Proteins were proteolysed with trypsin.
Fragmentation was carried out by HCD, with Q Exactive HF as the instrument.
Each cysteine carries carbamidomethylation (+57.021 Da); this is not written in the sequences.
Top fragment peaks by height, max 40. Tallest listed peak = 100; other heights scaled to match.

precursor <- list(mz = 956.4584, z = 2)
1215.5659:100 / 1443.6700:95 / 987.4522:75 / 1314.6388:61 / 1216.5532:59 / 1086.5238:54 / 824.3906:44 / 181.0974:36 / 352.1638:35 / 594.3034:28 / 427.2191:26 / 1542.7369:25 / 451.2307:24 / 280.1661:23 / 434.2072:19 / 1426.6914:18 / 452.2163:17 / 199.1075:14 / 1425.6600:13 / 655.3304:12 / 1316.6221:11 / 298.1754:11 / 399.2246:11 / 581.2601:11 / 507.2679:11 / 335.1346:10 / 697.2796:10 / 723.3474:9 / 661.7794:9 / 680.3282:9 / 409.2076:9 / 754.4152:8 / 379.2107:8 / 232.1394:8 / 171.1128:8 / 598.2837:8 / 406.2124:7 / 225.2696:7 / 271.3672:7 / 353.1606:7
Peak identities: y2 = 232.1394, y3 = 379.2107, y5 = 507.2679, y6 = 594.3034, y7 = 723.3474, y8 = 824.3906, y9 = 987.4522, y10 = 1086.5238, y11 = 1215.5659, y12 = 1314.6388, y13 = 1443.6700, y14 = 1542.7369, b6 = 598.2837, y13-H2O = 1425.6600, b4-H2O = 352.1638, b5-H2O = 451.2307, b5-NH3 = 452.2163, b6-NH3 = 581.2601, b7-NH3 = 680.3282, internal PT-CO = 171.1128, internal PT-H2O = 181.0974, internal PT = 199.1075, internal PTV-H2O = 280.1661, internal PTV = 298.1754, internal PTVE = 427.2191, internal PTVEVE = 655.3304
Putative peptide: GNPTVEVEVYTESGAFGR
Match confidence: 0.99
Also possible: -
Mods: none
Mass error: +0.6 ppm
Matched intensity: 80%
Cleavages seen: 12 of 17
Precursor neutral mass: 1910.902 Da
Residues whose order the peaks leave open: G1-T4, G14-A15, G17-R18